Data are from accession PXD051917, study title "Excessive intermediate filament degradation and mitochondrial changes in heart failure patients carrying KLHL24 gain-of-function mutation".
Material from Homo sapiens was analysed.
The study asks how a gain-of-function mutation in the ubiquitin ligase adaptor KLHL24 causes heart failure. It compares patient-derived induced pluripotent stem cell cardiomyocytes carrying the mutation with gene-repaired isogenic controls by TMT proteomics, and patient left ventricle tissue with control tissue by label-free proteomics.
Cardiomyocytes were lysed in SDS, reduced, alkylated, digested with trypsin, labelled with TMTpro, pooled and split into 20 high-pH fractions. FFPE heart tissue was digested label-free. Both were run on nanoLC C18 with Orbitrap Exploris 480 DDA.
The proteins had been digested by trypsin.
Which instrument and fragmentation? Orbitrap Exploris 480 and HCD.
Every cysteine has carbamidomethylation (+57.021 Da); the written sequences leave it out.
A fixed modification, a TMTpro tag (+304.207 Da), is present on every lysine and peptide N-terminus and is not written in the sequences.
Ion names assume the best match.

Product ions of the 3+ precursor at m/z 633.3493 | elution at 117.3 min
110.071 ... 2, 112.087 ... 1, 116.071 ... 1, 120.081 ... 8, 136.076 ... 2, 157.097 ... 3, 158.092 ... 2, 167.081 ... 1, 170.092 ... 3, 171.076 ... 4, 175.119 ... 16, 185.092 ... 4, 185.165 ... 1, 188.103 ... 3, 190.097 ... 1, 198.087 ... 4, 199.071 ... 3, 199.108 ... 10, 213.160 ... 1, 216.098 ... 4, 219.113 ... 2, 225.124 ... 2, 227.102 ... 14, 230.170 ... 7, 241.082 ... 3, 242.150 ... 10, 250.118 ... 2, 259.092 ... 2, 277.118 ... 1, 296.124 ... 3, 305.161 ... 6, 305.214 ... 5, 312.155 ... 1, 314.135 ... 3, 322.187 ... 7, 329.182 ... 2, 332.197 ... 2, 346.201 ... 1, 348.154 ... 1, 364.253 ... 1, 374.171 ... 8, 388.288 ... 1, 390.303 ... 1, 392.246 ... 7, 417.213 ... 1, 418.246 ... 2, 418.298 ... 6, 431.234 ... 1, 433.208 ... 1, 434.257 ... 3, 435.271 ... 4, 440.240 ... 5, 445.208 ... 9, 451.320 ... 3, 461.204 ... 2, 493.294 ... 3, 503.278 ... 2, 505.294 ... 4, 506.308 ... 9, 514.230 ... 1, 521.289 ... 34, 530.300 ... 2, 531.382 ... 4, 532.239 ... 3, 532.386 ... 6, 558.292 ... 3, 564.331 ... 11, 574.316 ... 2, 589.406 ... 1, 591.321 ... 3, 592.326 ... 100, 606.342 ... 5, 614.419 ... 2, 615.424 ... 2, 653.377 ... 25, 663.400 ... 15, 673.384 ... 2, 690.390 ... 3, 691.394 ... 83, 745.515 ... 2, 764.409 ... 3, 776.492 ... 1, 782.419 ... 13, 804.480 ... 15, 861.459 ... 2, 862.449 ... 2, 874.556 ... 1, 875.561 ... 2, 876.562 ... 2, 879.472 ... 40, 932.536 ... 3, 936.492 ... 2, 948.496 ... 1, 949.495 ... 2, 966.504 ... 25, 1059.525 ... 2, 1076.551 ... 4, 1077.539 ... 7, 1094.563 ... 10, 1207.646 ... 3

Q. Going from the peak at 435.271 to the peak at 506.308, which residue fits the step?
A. The step is 71.037; alanine (A) has residue mass 71.037 and matches it.

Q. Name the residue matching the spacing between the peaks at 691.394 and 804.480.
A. Subtraction gives 113.086, which matches the residue mass of leucine or isoleucine (L/I) (113.084).

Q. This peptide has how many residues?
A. A total of 14 residues.

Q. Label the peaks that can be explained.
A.
175.12,y1 +R
322.19,y2 +F
435.27,y3 +I
506.31,y4 +A
653.38,y5 +F
782.42,y6 +E
879.47,y7 +P
440.24,y7²⁺
966.50,y8 +S
1094.56,y9 +Q
1207.65,y10 +L
392.25,b1 +S
521.29,b2 +E
592.33,b3 +A
691.39,b4 +V
804.48,b5 +L
932.54,b6 +Q
158.09,y1-NH3
305.16,y2-NH3
418.25,y3-NH3
764.41,y6-H2O
861.46,y7-H2O
862.45,y7-NH3
431.23,y7-H2O²⁺
948.50,y8-H2O
1076.55,y9-H2O
1077.54,y9-NH3
503.28,b2-H2O
574.32,b3-H2O
673.38,b4-H2O
364.25,a1
493.29,a2
564.33,a3
663.40,a4
157.10,int SP-CO
167.08,int SP-H2O
185.09,int SP
185.17,int VL-CO
188.10,int QS-CO
198.09,int QS-H2O
199.11,int PE-CO
213.16,int VL
216.10,int QS
219.11,int FA
227.10,int PE
242.15,int LQ
277.12,int EF
296.12,int SPE-H2O
314.14,int SPE
329.18,int LQS
332.20,int FAI
348.15,int EFA
374.17,int PEF
445.21,int PEFA
461.20,int SPEF
558.29,int PEFAI
112.09,imm R-NH3
120.08,imm F
305.21,cleaved tag
949.50,y8-H2O M+1

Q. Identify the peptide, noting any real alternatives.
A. SEAVLQSPEFAIFR (almost certain)